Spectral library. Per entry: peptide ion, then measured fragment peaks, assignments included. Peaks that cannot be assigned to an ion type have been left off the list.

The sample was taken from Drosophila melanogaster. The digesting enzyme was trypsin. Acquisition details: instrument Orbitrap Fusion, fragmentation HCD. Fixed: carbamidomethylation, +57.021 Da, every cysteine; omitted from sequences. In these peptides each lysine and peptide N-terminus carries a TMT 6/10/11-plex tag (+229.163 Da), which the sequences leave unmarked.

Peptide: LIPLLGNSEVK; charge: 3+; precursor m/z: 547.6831
(202.082, 7) int NS
(211.144, 7) int IP
(217.081, 8) int SE
(230.170, 24) intact tag
(343.253, 30) b1
(376.275, 65) y1
(428.341, 9) a2
(456.337, 100) b2
(475.344, 53) y2
(553.392, 13) b3
(604.384, 20) y3
(638.480, 19) a4
(666.473, 77) b4
(805.458, 8) y5
(836.580, 9) b6
How sure: 99%